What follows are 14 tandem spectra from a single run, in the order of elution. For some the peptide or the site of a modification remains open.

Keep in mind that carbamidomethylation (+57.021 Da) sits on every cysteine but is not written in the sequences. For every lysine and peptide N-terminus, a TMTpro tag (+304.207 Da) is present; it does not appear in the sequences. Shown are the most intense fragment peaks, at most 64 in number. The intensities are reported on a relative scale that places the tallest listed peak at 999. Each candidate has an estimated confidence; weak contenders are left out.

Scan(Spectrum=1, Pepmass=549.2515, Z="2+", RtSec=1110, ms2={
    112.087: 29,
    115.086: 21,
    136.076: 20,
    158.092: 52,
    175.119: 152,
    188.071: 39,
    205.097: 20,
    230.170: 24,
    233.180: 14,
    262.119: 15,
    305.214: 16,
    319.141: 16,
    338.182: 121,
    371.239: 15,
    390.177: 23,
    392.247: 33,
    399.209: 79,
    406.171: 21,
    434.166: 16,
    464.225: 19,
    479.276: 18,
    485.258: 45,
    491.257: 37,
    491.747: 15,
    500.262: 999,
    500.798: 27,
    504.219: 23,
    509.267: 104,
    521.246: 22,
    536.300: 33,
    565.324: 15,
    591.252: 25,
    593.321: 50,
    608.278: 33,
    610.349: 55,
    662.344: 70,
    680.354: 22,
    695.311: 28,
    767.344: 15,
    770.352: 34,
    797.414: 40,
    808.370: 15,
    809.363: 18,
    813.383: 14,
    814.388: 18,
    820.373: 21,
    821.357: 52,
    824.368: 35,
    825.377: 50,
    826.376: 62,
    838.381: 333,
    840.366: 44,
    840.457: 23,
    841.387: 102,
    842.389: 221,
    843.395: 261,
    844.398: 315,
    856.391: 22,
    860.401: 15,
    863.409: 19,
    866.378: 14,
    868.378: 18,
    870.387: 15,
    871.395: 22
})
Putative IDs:
1. SSGGS(+79.97)YR - high, 98%
Theoretical neutral mass: 1096.4875 Da
Bonds covered: 6 of 6
Measured neutral mass: 1096.488 Da
Labelled peaks:
175.119	y1
338.182	y2
392.247	b1
479.276	b2
536.300	b3
593.321	b4
158.092	y1-NH3
464.225	y4-H3PO4
521.246	y5-H3PO4
608.278	y6-H3PO4
662.344	b5-H3PO4
565.324	a4
500.262	precursor-H3PO4++
112.087	R-NH3 immonium
136.076	Y immonium
305.214	whole tag

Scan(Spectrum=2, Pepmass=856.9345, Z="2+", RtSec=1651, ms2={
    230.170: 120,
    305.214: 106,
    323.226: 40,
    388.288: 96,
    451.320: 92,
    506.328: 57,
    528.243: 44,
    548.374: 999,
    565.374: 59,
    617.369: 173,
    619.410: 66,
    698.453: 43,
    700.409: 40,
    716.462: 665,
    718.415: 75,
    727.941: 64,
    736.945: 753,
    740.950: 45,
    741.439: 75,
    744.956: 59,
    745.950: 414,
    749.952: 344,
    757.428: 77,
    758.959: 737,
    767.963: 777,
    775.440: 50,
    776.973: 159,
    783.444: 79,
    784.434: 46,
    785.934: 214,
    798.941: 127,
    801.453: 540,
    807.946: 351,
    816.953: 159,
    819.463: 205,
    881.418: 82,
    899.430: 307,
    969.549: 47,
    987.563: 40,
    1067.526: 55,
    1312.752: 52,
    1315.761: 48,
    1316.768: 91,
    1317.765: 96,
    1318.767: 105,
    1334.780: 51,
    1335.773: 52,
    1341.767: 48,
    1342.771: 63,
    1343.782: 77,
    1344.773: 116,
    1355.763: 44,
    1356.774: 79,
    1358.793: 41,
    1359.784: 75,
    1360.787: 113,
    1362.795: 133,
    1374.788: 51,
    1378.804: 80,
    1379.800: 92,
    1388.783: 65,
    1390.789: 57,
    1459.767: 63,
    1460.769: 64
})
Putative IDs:
1. SRS(+79.97)TT(+79.97)PAPK - low, 45%
2. S(+79.97)RSTT(+79.97)PAPK - low, 40%
3. SRST(+79.97)T(+79.97)PAPK - very low, 10%
Same sequence; the site is what is uncertain.
Measured neutral mass: 1711.854 Da
Labelled peaks, taking the likeliest candidate:
451.320	y1
548.374	y2
619.410	y3
716.462	y4
698.453	y4-H2O
617.369	b3-H3PO4
718.415	b4-H3PO4
899.430	b5-H3PO4
1067.526	b7-H3PO4
807.946	precursor-H3PO4++
305.214	whole tag

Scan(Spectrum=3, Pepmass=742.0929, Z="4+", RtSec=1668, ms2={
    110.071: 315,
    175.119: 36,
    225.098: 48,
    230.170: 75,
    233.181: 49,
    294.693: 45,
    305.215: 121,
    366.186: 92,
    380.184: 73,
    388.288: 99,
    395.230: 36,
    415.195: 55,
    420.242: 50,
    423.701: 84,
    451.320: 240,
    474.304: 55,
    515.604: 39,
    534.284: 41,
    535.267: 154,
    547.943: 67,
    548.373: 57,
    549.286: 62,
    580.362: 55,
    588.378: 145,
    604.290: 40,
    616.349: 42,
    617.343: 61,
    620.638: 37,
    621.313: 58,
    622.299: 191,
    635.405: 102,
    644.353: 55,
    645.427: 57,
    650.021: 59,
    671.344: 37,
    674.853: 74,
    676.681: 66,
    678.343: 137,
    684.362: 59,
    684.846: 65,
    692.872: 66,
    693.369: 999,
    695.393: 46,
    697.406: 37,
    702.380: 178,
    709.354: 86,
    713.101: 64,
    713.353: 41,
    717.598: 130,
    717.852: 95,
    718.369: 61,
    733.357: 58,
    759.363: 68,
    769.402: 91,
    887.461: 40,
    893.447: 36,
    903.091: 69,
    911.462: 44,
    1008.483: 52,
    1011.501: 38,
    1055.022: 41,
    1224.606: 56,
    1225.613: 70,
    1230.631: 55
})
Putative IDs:
1. DDSHSAEDS(+79.97)EDEKEDHK - high, 98%
Theoretical neutral mass: 2964.3444 Da
Bonds covered: 8 of 16
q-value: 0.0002
Measured neutral mass: 2964.342 Da
Labelled peaks:
451.320	y1
588.378	y2
294.693	y2++
697.406	y6++
420.242	b1
535.267	b2
622.299	b3
759.363	b4
380.184	b4++
423.701	b5++
911.462	y10-H3PO4++
1011.501	y12-H3PO4++
1055.022	y13-H3PO4++
604.290	b3-H2O
717.598	precursor-H3PO4++++
110.071	H immonium
305.215	whole tag
717.852	precursor-H3PO4++++ isotope

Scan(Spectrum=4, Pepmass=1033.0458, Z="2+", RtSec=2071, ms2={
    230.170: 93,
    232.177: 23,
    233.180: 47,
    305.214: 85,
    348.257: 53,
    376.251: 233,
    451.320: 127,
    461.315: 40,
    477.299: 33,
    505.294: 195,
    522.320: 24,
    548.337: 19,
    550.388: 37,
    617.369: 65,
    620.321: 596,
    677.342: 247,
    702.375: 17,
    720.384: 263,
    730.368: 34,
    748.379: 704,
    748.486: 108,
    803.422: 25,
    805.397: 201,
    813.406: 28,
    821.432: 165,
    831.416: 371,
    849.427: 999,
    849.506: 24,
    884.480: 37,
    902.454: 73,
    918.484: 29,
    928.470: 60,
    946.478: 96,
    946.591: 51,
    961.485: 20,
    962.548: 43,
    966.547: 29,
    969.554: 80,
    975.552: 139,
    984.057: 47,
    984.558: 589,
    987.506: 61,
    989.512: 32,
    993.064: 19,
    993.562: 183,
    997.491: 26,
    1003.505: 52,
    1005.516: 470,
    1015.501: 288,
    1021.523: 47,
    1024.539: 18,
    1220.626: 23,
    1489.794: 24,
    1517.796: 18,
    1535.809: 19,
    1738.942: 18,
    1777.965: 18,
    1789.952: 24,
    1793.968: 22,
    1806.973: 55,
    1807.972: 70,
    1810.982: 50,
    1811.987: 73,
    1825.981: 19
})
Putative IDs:
1. RSS(+79.97)TSSEPTPTVK - low, 40%
2. RSSTSS(+79.97)EPTPTVK - very low, 15%
3. RSSTS(+79.97)SEPTPTVK - very low, 15%
4. RSST(+79.97)SSEPTPTVK - very low, 10%
5. something unlisted - very low, 20%
Same sequence; the site is what is uncertain.
Measured neutral mass: 2064.077 Da
Labelled peaks, taking the likeliest candidate:
451.320	y1
550.388	y2
748.486	y4
946.591	y6
461.315	b1
617.369	b3-H3PO4
1021.523	b7-H3PO4
984.057	precursor-H3PO4++
1024.539	precursor-NH3++
305.214	whole tag

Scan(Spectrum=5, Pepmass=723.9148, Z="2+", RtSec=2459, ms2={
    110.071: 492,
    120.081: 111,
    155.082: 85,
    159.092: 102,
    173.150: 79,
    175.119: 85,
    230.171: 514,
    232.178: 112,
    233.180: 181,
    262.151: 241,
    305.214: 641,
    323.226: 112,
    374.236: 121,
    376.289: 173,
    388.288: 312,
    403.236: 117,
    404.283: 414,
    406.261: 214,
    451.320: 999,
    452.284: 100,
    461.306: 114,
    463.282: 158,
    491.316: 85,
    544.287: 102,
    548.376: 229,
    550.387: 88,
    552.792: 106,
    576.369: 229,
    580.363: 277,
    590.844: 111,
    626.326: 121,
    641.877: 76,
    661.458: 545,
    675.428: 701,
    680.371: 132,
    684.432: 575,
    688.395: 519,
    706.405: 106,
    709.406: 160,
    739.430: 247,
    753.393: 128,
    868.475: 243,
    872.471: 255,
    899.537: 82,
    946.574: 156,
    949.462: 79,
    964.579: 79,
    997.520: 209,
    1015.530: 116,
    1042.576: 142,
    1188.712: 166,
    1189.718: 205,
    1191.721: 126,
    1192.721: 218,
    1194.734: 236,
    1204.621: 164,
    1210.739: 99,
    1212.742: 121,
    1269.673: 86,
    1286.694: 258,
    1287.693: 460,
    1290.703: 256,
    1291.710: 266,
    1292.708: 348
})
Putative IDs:
1. VSGGT(+79.97)PIK - fairly high, 95%
Theoretical neutral mass: 1445.8140 Da
Bonds covered: 4 of 7
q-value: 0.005
Measured neutral mass: 1445.815 Da
Labelled peaks:
451.320	y1
661.458	y3
404.283	b1
491.316	b2
688.395	b5-H3PO4
376.289	a1
305.214	whole tag

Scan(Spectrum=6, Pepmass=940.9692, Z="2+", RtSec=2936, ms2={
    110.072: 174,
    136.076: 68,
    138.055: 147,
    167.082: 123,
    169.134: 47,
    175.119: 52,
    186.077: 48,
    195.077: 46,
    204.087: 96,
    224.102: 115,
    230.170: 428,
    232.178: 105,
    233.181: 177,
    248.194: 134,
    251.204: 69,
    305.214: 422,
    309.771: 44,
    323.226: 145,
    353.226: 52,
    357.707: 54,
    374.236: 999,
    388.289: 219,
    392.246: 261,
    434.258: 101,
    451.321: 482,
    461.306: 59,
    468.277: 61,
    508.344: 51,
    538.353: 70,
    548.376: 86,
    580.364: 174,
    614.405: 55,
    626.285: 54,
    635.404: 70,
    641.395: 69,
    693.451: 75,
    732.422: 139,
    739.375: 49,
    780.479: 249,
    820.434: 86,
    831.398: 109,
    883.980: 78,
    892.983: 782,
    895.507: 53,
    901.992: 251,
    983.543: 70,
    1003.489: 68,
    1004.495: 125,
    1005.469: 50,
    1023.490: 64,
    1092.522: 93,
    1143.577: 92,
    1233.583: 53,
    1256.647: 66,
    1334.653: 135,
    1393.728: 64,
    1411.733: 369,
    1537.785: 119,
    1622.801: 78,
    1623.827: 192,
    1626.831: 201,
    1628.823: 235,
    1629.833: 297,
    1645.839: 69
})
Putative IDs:
1. S(+79.97)PGLCSDSLEK - fairly high, 90%
Theoretical neutral mass: 1879.9248 Da
Bonds covered: 7 of 10
Measured neutral mass: 1879.924 Da
Labelled peaks:
451.321	y1
580.364	y2
693.451	y3
780.479	y4
895.507	y5
626.285	b3
739.375	b4
641.395	b4-H3PO4
1003.489	b7-H3PO4
305.214	whole tag

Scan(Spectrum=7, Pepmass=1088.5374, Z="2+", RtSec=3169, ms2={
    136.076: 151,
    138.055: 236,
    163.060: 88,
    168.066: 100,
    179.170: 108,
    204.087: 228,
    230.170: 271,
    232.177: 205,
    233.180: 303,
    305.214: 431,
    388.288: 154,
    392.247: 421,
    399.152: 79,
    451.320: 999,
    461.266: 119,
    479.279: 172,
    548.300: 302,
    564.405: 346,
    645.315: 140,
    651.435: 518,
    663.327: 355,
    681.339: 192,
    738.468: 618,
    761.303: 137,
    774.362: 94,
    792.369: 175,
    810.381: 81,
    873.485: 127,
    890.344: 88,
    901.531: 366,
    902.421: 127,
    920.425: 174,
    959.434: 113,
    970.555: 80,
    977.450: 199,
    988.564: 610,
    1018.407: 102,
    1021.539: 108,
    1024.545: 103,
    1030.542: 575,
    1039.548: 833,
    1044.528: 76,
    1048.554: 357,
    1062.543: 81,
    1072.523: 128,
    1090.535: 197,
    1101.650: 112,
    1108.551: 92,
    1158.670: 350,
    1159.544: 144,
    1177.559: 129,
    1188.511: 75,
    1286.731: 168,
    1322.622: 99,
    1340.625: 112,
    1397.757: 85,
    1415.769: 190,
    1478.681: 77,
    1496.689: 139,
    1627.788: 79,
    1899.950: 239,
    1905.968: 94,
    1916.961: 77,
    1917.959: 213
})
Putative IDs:
1. SSS(+79.97)DEQGLSYSSLK - fairly high, 95%
Theoretical neutral mass: 2175.0594 Da
Bonds covered: 12 of 13
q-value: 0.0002
Measured neutral mass: 2175.060 Da
Labelled peaks:
451.320	y1
564.405	y2
651.435	y3
738.468	y4
901.531	y5
988.564	y6
1101.650	y7
1158.670	y8
1286.731	y9
1415.769	y10
392.247	b1
479.279	b2
761.303	b4
890.344	b5
1018.407	b6
1188.511	b8
970.555	y6-H2O
1397.757	y10-H2O
461.266	b2-H2O
548.300	b3-H3PO4
663.327	b4-H3PO4
792.369	b5-H3PO4
920.425	b6-H3PO4
977.450	b7-H3PO4
1090.535	b8-H3PO4
1177.559	b9-H3PO4
1340.625	b10-H3PO4
1627.788	b13-H3PO4
1039.548	precursor-H3PO4++
136.076	Y immonium
305.214	whole tag

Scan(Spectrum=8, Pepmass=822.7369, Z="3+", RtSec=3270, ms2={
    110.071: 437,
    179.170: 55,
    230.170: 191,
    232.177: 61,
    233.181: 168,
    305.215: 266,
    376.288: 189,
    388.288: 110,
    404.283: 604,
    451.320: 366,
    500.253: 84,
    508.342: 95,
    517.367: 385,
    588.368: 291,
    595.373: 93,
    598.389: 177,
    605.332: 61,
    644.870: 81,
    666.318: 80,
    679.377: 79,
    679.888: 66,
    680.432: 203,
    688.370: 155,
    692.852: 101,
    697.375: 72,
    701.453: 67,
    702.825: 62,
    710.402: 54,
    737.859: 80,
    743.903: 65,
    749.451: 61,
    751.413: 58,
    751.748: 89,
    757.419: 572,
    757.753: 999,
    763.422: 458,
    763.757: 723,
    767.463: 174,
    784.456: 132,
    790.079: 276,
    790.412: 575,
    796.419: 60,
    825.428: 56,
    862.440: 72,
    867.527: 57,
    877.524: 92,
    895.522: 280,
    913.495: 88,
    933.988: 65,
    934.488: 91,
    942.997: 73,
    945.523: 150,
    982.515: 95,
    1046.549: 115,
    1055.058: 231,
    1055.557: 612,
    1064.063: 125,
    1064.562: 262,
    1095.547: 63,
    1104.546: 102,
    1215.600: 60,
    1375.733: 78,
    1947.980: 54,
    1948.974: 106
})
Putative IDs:
1. VIYSQPS(+79.97)ARS(+79.97)EGEFK - high, 99%
Theoretical neutral mass: 2465.1890 Da
Bonds covered: 9 of 14
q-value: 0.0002
Measured neutral mass: 2465.189 Da
Labelled peaks:
451.320	y1
598.389	y2
784.456	y4
913.495	y5
404.283	b1
517.367	b2
680.432	b3
767.463	b4
895.522	b5
710.402	y3-NH3
982.515	y6-H3PO4
605.332	y8-H3PO4++
749.451	b4-H2O
644.870	b9-H3PO4++
376.288	a1
867.527	a5
790.079	precursor-H3PO4+++
305.215	whole tag
790.412	precursor-H3PO4+++ isotope

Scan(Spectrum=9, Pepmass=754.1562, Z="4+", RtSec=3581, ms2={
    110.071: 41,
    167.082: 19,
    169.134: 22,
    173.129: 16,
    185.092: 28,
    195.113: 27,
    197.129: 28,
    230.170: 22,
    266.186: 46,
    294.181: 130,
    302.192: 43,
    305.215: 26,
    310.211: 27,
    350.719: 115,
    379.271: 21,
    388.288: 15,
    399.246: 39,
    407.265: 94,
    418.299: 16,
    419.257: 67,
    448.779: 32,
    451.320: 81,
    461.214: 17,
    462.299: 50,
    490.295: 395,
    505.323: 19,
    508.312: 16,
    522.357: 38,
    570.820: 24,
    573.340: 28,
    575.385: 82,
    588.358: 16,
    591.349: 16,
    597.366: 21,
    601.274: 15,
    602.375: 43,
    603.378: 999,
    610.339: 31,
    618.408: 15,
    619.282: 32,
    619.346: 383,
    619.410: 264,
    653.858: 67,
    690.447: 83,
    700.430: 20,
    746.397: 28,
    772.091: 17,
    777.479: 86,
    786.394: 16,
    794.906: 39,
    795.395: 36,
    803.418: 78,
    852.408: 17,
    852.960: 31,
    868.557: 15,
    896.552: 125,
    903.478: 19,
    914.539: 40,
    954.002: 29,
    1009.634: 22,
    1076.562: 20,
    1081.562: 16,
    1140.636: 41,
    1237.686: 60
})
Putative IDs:
1. NALPPVLTTVNGQS(+79.97)PPEHSAPAK - high, 99%
Theoretical neutral mass: 3012.5931 Da
Bonds covered: 15 of 22
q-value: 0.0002
Measured neutral mass: 3012.596 Da
Labelled peaks:
451.320	y1
522.357	y2
619.410	y3
310.211	y3++
690.447	y4
777.479	y5
914.539	y6
1140.636	y8
570.820	y8++
1237.686	y9
619.346	y9++
852.408	y13++
419.257	b1
490.295	b2
603.378	b3
700.430	b4
896.552	b6
1009.634	b7
610.339	y9-H2O++
653.858	y10-H3PO4++
746.397	y12-H3PO4++
803.418	y13-H3PO4++
852.960	y14-H3PO4++
903.478	y15-H3PO4++
954.002	y16-H3PO4++
462.299	a2
575.385	a3
868.557	a6
169.134	internal PV-CO
195.113	internal PP
197.129	internal PV
294.181	internal PPV
407.265	internal LPPV
461.214	internal PPEH
508.312	internal PPVLT
619.282	internal PPEHSA
110.071	H immonium
305.215	whole tag

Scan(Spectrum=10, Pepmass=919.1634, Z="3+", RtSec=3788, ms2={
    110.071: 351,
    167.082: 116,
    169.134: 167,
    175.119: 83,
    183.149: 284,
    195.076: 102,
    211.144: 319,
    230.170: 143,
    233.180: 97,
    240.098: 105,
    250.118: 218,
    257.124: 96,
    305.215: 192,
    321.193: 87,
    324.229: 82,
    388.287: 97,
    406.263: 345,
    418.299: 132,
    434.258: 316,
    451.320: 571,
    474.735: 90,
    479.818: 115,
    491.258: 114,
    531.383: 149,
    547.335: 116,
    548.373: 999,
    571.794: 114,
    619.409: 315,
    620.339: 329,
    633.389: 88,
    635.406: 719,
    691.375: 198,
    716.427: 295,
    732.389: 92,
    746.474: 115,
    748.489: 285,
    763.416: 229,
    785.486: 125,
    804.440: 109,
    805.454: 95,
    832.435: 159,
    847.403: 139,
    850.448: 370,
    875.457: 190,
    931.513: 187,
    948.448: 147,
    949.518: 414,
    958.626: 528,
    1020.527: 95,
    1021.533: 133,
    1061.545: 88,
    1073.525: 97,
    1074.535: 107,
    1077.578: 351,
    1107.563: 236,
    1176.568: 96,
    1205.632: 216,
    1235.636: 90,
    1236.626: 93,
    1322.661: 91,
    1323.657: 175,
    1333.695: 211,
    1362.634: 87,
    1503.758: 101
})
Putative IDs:
1. ELSESVQQQST(+79.97)PVPLISPK - medium, 80%
2. ELSESVQQQS(+79.97)TPVPLISPK - very low, 20%
Same sequence; the site is what is uncertain.
Measured neutral mass: 2754.468 Da
Labelled peaks, taking the likeliest candidate:
451.320	y1
548.373	y2
635.406	y3
748.489	y4
958.626	y6
479.818	y6++
434.258	b1
763.416	b4
850.448	b5
949.518	b6
1077.578	b7
1205.632	b8
1333.695	b9
832.435	b5-H2O
931.513	b6-H2O
1503.758	b11-H3PO4
406.263	a1
183.149	internal PL-CO
211.144	internal PL
257.124	internal QQ
324.229	internal PLI
305.215	whole tag

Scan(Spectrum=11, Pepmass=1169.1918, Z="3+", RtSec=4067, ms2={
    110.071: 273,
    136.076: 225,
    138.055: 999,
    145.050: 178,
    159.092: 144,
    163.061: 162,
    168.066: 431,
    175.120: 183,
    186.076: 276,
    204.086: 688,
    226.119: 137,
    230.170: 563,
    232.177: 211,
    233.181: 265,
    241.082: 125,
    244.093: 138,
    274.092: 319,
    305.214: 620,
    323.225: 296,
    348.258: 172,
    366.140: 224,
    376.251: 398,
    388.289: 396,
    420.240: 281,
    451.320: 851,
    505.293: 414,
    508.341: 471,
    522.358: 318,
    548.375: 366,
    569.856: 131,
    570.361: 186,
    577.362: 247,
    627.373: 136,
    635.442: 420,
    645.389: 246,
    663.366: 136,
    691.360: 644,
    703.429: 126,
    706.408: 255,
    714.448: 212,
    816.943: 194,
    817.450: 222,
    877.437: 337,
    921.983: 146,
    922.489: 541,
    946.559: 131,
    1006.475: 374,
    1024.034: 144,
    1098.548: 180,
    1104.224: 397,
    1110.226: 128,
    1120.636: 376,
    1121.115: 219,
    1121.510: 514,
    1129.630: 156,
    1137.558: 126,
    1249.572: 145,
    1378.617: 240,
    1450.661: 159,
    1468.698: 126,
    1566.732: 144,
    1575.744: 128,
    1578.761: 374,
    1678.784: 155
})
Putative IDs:
1. AEGEWEDQEALDYFS(+79.97)DKES(+79.97)GK - medium, 70%
2. AEGEWEDQEALDY(+79.97)FSDKES(+79.97)GK - very low, 20%
Same sequence; the site is what is uncertain.
Measured neutral mass: 3504.554 Da
Labelled peaks, taking the likeliest candidate:
451.320	y1
508.341	y2
376.251	b1
505.293	b2
691.360	b4
877.437	b5
1006.475	b6
1121.510	b7
1249.572	b8
1378.617	b9
577.362	y3-H3PO4
706.408	y4-H3PO4
569.856	y5-H3PO4++
627.373	y6-H3PO4++
1450.661	b19-H3PO4++
348.258	a1
663.366	a4
136.076	Y immonium
159.092	W immonium
305.214	whole tag
570.361	y5-H3PO4++ isotope

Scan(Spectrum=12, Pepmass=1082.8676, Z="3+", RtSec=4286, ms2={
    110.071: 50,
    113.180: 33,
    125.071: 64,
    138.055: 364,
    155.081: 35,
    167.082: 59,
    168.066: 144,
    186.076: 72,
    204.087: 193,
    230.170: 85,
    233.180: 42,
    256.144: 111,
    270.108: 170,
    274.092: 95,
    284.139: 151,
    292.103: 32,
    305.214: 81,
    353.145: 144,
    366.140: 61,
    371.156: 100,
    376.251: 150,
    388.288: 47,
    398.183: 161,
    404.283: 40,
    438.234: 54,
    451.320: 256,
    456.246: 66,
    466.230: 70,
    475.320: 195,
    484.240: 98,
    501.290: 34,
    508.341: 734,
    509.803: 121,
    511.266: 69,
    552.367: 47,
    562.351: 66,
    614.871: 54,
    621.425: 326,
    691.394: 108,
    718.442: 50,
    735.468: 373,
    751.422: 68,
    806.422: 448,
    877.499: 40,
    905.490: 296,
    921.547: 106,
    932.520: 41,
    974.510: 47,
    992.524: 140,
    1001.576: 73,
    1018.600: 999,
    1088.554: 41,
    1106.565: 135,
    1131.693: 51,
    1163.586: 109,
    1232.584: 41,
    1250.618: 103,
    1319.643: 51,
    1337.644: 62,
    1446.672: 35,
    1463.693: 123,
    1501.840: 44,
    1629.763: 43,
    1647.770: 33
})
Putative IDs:
1. AVSEDVSNGSSGS(+79.97)PSPGDTLPWNLGK - medium, 75%
2. AVSEDVSNGSSGSPS(+79.97)PGDTLPWNLGK - very low, 20%
Same sequence; the site is what is uncertain.
Measured neutral mass: 3245.581 Da
Labelled peaks, taking the likeliest candidate:
451.320	y1
508.341	y2
621.425	y3
735.468	y4
921.547	y5
1018.600	y6
509.803	y6++
1131.693	y7
1501.840	y11
751.422	y11++
376.251	b1
475.320	b2
562.351	b3
691.394	b4
806.422	b5
905.490	b6
992.524	b7
1106.565	b8
1163.586	b9
1250.618	b10
1337.644	b11
718.442	y4-NH3
1001.576	y6-NH3
501.290	y6-NH3++
974.510	b7-H2O
1088.554	b8-H2O
1319.643	b11-H2O
1463.693	b13-H3PO4
1647.770	b15-H3PO4
877.499	a6
155.081	internal PG
256.144	internal PW-CO
270.108	internal PGD
284.139	internal PW
371.156	internal PGDT
398.183	internal PWN
484.240	internal PGDTL
511.266	internal LPWN
305.214	whole tag

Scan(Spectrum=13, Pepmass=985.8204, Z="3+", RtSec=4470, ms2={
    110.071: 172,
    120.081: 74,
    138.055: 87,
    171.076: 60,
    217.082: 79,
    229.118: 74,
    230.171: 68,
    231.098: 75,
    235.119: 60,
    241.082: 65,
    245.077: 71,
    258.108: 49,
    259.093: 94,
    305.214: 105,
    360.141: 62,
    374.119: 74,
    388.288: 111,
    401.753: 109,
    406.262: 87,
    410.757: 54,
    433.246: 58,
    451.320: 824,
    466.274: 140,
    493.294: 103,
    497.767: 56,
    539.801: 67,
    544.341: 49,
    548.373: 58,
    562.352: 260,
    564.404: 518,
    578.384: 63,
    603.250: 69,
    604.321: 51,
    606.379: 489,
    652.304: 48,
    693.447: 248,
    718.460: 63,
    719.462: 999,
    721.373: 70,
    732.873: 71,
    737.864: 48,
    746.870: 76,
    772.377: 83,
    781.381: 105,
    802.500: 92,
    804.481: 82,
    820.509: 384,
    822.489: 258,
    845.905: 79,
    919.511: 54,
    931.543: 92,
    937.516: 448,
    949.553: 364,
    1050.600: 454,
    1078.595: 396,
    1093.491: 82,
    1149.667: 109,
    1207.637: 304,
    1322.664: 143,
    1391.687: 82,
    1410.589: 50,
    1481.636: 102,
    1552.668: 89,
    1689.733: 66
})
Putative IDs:
1. TSLITEEEDS(+79.97)TSEVLDEELK - medium, 65%
2. TSLITEEEDST(+79.97)SEVLDEELK - very low, 15%
3. TSLITEEEDSTS(+79.97)EVLDEELK - very low, 15%
Same sequence; the site is what is uncertain.
Measured neutral mass: 2954.439 Da
Labelled peaks, taking the likeliest candidate:
451.320	y1
564.404	y2
693.447	y3
822.489	y4
937.516	y5
1050.600	y6
1149.667	y7
406.262	b1
493.294	b2
606.379	b3
719.462	b4
820.509	b5
949.553	b6
1078.595	b7
1207.637	b8
1322.664	b9
804.481	y4-H2O
919.511	y5-H2O
802.500	b5-H2O
931.543	b6-H2O
1391.687	b10-H3PO4
578.384	a3
217.082	internal SE
229.118	internal EV
231.098	internal TE
241.082	internal EE-H2O
245.077	internal ED
259.093	internal EE
360.141	internal TEE
374.119	internal EED
305.214	whole tag

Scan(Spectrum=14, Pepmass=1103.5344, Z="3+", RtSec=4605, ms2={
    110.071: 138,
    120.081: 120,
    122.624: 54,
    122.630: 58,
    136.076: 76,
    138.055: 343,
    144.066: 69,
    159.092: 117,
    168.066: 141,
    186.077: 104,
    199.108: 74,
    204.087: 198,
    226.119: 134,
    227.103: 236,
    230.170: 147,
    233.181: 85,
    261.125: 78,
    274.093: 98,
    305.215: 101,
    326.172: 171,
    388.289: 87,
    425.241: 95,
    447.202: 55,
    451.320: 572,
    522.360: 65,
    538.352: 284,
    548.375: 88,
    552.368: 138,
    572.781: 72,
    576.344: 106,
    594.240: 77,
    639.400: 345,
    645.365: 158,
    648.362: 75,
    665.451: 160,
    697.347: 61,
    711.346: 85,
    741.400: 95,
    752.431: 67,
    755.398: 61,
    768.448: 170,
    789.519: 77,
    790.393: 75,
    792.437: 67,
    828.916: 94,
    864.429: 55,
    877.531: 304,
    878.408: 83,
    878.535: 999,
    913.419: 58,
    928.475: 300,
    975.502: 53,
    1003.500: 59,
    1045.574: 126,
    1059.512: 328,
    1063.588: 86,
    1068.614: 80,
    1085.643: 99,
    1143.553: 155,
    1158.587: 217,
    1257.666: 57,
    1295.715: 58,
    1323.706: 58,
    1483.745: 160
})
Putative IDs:
1. RDS(+79.97)FIGTPYWM(+15.99)APEVVMCETSK - medium, 70%
2. RDSFIGT(+79.97)PYWM(+15.99)APEVVMCETSK - very low, 20%
Same sequence; the site is what is uncertain.
Measured neutral mass: 3307.581 Da
Labelled peaks, taking the likeliest candidate:
451.320	y1
538.352	y2
639.400	y3
768.448	y4
928.475	y5
1059.512	y6
1158.587	y7
1257.666	y8
1483.745	y10
576.344	b2
1003.500	b5
711.346	b9++
913.419	b12++
645.365	b3-H3PO4
792.437	b4-H3PO4
1063.588	b7-H3PO4
1143.553	b7-H2O
572.781	b7-NH3++
1323.706	b9-H3PO4
755.398	b10-H3PO4++
828.916	b11-H3PO4++
864.429	b12-H3PO4++
975.502	a5
199.108	internal TP
227.103	internal PE
261.125	internal PY
326.172	internal PEV
425.241	internal PEVV
447.202	internal PYW
594.240	internal PYWM(+15.99)
120.081	F immonium
136.076	Y immonium
159.092	W immonium
305.215	whole tag

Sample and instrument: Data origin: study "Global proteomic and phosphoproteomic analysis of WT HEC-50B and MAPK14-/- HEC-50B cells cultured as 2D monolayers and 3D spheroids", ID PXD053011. Sample from Homo sapiens. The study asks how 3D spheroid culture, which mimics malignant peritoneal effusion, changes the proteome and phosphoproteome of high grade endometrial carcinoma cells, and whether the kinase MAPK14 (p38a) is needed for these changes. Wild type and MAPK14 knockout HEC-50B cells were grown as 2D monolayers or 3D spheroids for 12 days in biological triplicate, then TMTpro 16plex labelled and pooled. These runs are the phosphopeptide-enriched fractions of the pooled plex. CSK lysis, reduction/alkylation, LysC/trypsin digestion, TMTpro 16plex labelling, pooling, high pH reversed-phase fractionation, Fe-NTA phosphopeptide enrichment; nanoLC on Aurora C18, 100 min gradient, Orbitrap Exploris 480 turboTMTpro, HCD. Experimental condition: strain: HEC-50B; material: cells; time: 12 days culture; extract: phosphopeptides (Fe-NTA enrichment); mixed conditions: wild type and MAPK14 knockout, 2D monolayer and 3D spheroid; fraction: 4. Protein cleavage by trypsin. The spectra come from Orbitrap Exploris 480, and fragmentation was by HCD.